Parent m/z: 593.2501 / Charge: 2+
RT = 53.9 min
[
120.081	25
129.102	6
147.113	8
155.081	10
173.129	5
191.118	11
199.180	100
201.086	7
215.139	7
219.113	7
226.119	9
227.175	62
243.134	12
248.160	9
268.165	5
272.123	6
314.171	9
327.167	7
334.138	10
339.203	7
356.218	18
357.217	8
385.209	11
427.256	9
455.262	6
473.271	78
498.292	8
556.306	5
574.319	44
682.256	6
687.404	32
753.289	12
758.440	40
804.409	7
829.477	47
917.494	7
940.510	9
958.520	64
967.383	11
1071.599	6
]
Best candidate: FADVAGC(+45.99)EEAK
Probability: 0.90
Other possibilities: nothing close
PTMs: methylthio (MMTS) blocking on C7
Elemental formula: C49H76N12O18S2
Calculated mass: 1184.4842 Da
Mass error: +1.2 ppm
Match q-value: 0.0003
Order not shown by the fragments: F1-A2, G6-A10
Peaks accounted for: y1 (147.113), y6 (682.256), y7 (753.289), y9 (967.383), b2 (219.113), b3 (334.138), y1-H2O (129.102), a2 (191.118), immonium F (120.081)
Likely interfering peptide: LLEAAITPQTK [z=2] - b2 (227.175), y2 (248.160), b3 (356.218), b4 (427.256), y4 (473.271), b5 (498.292), y5 (574.319), y6 (687.404), y7 (758.440), y8 (829.477), y9 (958.520), y10 (1071.599)

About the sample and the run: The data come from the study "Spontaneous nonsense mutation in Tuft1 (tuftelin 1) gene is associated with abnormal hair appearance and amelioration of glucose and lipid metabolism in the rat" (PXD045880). Sample organism: Rattus norvegicus. Sample conditions: strain: BXH6 recombinant inbred; material: liver; genotype: wild type. Peptides were produced with trypsin as the protease. Tandem mass spectra were obtained on Orbitrap Exploris 480 by means of HCD fragmentation.